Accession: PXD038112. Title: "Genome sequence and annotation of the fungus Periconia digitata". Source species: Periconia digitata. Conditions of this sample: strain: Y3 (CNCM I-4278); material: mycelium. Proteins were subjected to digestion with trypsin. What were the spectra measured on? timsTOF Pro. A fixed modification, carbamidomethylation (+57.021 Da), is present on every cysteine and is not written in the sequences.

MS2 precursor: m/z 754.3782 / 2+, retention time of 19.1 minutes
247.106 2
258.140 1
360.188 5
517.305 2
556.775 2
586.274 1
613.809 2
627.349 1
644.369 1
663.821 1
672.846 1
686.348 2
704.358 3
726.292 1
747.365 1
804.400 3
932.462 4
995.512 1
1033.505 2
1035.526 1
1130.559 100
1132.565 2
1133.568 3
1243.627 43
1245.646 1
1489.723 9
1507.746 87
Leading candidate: YTLPTQCQQLQK, probability 99%
PTMs: only the fixed ones; Chemical formula: C65H106N18O21S; Error: -5.4 ppm; Intensity explained: 76%; Backbone bonds with an ion: 6 of 11; Species: Periconia digitata; Measured neutral mass: 1506.742 Da; Order not shown by the fragments: T2-L3, Q8-K12
Marked peaks: 247.11 -> b2-H2O; 360.19 -> b3-H2O; 556.78 -> y9-H2O 2+; 613.81 -> y10-NH3 2+; 627.35 -> y5-NH3; 644.37 -> y5; 672.85 -> y11 2+; 686.35 -> b6-H2O; 704.36 -> b6; 804.40 -> y6; 932.46 -> y7; 1033.51 -> y8; 1130.56 -> y9; 1507.75 -> parent